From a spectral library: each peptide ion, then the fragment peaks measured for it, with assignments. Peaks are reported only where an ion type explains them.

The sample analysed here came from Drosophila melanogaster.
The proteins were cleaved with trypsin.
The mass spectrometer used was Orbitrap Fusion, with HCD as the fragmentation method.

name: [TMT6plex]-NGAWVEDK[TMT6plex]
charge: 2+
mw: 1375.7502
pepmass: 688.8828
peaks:
> 159.092;4 Imm-W
> 230.171;100 cleaved tag
> 316.219;9 a1
> 344.214;25 b1
> 373.241;4 a2
> 376.277;70 y1
> 401.236;21 b2
> 444.279;18 a3
> 472.274;40 b3
> 491.305;18 y2
> 620.348;21 y3
> 630.359;12 a4
> 641.327;2 b4-NH3
> 658.354;30 b4
> 679.881;8 prec-H2O²⁺
> 680.374;13 prec-NH3²⁺
> 719.417;16 y4
> 729.429;4 a5
> 757.423;15 b5
> 886.467;9 b6
> 905.498;12 y5
> 976.536;3 y6
> 1001.494;16 b7
> 1033.557;7 y7
Estimated confidence: near certain, 99%

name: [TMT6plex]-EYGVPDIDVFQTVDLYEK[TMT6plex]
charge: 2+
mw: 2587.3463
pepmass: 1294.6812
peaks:
> 120.081;2 Imm-F
> 213.087;9 internal PD
> 230.170;48 cleaved tag
> 276.134;4 internal FQ
> 316.150;2 internal TVD
> 326.171;5 internal PDI
> 331.218;16 a1
> 359.172;2 internal FQT-H2O
> 359.213;39 b1
> 376.276;31 y1
> 377.182;2 internal FQT
> 441.198;25 internal PDID
> 487.308;2 y2-H2O
> 494.281;10 a2
> 505.319;20 y2
> 522.276;25 b2
> 540.266;11 internal PDIDV
> 551.303;6 a3
> 579.298;100 b3
> 650.371;55 y3-H2O
> 668.382;23 y3
> 677.364;2 y9-H2O²⁺
> 678.366;70 b4
> 687.334;4 internal PDIDVF
> 781.466;34 y4
> 890.446;27 b6
> 896.493;17 y5
> 995.562;7 y6
> 1003.531;3 b7
> 1096.609;10 y7
> 1118.557;19 b8
> 1207.647;2 y8-NH3
> 1217.626;6 b9
> 1224.668;4 y8
> 1364.695;3 b10
> 1365.698;3 b10 13C
> 1371.737;6 y9
> 1372.739;6 y9 13C
> 1470.806;3 y10
> 1471.808;4 y10 13C
> 1585.832;2 y11
> 1910.995;2 y14
> 1911.999;4 y14 13C
Estimated confidence: near certain, 99%

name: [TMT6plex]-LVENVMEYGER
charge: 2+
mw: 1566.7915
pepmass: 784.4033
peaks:
> 136.076;11 Imm-Y
> 158.093;10 y1-NH3
> 175.119;43 y1
> 187.072;6 internal GE
> 230.170;100 cleaved tag
> 244.093;3 internal EN
> 261.091;6 internal ME
> 287.135;4 y2-NH3
> 315.260;35 a1
> 343.162;10 internal VEN
> 343.254;57 b1
> 344.156;12 y3-NH3
> 350.135;4 internal EYG
> 361.183;7 y3
> 414.328;7 a2
> 442.230;4 internal VENV
> 442.323;25 b2
> 474.202;4 internal ENVM
> 507.221;14 y4-NH3
> 524.247;45 y4
> 543.371;5 a3
> 571.366;20 b3
> 653.290;6 y5
> 657.414;5 a4
> 685.410;51 b4
> 775.400;4 prec-H2O²⁺
> 775.894;6 prec-NH3²⁺
> 883.400;9 y7
> 915.519;21 b6
> 980.416;6 y8-NH3
> 997.443;23 y8
> 1016.567;5 a7
> 1044.562;25 b7
> 1126.485;22 y9
> 1207.624;4 b8
> 1225.554;32 y10
Estimated confidence: near certain, 99%

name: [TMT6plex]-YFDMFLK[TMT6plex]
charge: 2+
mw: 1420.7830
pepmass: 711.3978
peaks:
> 120.081;9 Imm-F
> 136.076;3 Imm-Y
> 230.170;100 cleaved tag
> 263.102;2 internal FD
> 365.238;23 a1
> 376.275;61 y1
> 393.233;44 b1
> 394.142;4 internal FDM
> 489.359;31 y2
> 512.307;7 a2
> 540.302;15 b2
> 636.428;24 y3
> 655.329;99 b3
> 702.395;5 prec-H2O²⁺
> 758.374;4 a4
> 767.468;63 y4
> 786.369;34 b4
> 865.466;2 y5-NH3
> 882.495;23 y5
> 905.443;12 a5
> 933.438;40 b5
> 1018.526;5 a6
> 1029.564;37 y6
> 1046.521;22 b6
Estimated confidence: near certain, 99%